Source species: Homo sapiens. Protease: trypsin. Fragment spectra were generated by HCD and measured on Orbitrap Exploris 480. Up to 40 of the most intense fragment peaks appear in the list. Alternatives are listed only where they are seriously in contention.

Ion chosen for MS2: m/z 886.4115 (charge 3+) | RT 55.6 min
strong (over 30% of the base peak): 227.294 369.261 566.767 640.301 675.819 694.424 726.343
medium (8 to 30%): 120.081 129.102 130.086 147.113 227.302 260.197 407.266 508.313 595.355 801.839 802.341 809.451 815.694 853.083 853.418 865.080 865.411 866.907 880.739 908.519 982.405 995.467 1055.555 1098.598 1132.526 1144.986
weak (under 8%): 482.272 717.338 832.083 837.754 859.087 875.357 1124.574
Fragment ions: 120.08 immonium F, 129.10 y1-H2O, 130.09 y1-NH3, 147.11 y1, 260.20 y2, 369.26 b3, 407.27 y3, 482.27 VRPE internal, 508.31 y4, 566.77 y9++, 595.36 b5, 640.30 y10++, 675.82 y11++, 694.42 b6, 717.34 y12-H2O++, 726.34 y12++, 801.84 y13++, 802.34 y13++ iso1, 809.45 b7, 815.69 y20+++, 865.08 precursor-CH4SO+++, 865.41 precursor-CH4SO+++ iso1, 875.36 y14++, 880.74 precursor-NH3+++, 908.52 b8, 982.41 y16++, 995.47 y8, 1055.56 b9, 1132.53 y9, 1144.99 y19++
Sequences that fit:
1) LVRPEVDVM(ox)C(triox)TAFHDNEETFLK	0.85
Chemical formula: C114H177N29O40S2
Calculated monoisotopic mass: 2656.2149 Da
Mass error: -0.8 ppm
Bond coverage: 16 of 21
Protein: Albumin (ALB, P02768)
Observed mass: 2656.213 Da
Residues the ladder does not order: L1-V2, P4-E5, D15-E18